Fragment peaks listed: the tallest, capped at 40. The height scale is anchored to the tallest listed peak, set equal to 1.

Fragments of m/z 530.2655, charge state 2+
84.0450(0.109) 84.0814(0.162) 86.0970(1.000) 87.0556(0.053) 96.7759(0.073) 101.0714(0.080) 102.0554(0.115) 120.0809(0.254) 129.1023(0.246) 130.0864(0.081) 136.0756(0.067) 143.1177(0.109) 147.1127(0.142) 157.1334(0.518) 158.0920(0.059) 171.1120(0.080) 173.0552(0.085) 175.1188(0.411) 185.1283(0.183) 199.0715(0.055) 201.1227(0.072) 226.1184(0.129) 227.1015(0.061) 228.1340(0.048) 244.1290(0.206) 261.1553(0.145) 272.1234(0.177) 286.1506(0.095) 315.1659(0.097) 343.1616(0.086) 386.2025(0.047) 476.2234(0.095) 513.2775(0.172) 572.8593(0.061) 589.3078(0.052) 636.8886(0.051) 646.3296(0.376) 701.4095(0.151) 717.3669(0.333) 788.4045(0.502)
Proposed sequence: N(+0.98)GVAAGLWDR
Match confidence: confident, 98%
PTMs: deamidation on N1
Elemental formula: C46H70N14O15
Theoretical neutral mass: 1058.5145 Da
Neutral mass: 1058.516 Da
Residues whose order the peaks leave open: N1-G2, W8-D9
Labelled peaks:
ion	m/z
imm L/I	86.0970
y7	788.4045
y1	175.1188
y5	646.3296
y6	717.3669
a3	244.1290
b3	272.1234
VA-CO internal	143.1177
a4	315.1659
y3	476.2234
b4	343.1616
b2	173.0552
VA internal	171.1120
y1-NH3	158.0920
y4	589.3078
GVA internal	228.1340

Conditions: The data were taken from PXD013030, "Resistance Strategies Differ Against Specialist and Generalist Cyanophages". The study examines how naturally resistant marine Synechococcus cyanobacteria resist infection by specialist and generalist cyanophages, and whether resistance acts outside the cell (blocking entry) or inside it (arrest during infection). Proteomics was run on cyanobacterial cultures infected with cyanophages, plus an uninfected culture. Conditions of this sample: organism: Synechococcus; treatment: cyanophage infection. Proteolytic enzyme: trypsin. Instrument: Q Exactive (fragmentation by HCD).